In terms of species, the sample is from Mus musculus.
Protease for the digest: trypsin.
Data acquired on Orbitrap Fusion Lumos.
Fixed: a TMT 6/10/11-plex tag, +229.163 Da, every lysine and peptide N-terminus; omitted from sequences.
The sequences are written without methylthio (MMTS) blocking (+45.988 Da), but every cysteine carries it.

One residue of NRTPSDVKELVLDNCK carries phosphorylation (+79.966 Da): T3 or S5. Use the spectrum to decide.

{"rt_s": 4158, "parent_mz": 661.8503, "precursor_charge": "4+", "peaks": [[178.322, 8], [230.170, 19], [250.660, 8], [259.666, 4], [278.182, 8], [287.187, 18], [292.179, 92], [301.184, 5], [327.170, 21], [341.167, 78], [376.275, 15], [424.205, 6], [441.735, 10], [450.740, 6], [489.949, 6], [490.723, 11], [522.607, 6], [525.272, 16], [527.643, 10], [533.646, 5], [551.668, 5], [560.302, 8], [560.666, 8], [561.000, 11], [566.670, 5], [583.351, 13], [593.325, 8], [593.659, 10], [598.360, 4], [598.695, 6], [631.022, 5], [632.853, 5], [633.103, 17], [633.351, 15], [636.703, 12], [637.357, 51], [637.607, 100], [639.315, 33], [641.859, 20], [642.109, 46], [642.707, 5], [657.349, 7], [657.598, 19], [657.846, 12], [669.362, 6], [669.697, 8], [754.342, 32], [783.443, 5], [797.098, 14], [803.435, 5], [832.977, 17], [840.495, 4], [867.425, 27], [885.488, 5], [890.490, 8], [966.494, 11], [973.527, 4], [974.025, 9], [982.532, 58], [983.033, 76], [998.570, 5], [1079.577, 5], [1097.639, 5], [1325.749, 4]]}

Checked against b3++ at 341.167 and y13++ at 982.532: T3 fits, no fit for S5. The modified site is T3, giving NRT[Phospho]PSDVKELVLDNCK.

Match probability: 99%
Peak annotations: 376.28 -> y1 +K; 525.27 -> y2 +C; 639.32 -> y3 +N; 754.34 -> y4 +D; 867.43 -> y5 +L; 966.49 -> y6 +V; 1079.58 -> y7 +L; 783.44 -> y9++ +KE; 832.98 -> y10++ +V; 890.49 -> y11++ +D; 982.53 -> y13++ +PS; 250.66 -> b2++ +NR; 341.17 -> b3++ +T[Phospho]; 490.72 -> b6++ +PSD; 522.61 -> b9+++ +VKE; 560.30 -> b10+++ +L; 593.33 -> b11+++ +V; 631.02 -> b12+++ +L; 669.36 -> b13+++ +D; 973.53 -> y13-H2O++; 974.03 -> y13-NH3++; 583.35 -> b3-H3PO4; 292.18 -> b3-H3PO4++; 424.21 -> b5-H2O++; 441.74 -> b6-H3PO4++; 840.50 -> b11-H3PO4++; 637.36 -> precursor-H3PO4++++; 657.35 -> precursor-H2O++++; 657.60 -> precursor-NH3++++; 885.49 -> int(PSDVKE); 230.17 -> tag ion; 593.66 -> b11+++ iso1; 637.61 -> precursor-H3PO4++++ iso1; 657.85 -> precursor-NH3++++ iso1; 669.70 -> b13+++ iso1; 983.03 -> y13++ iso1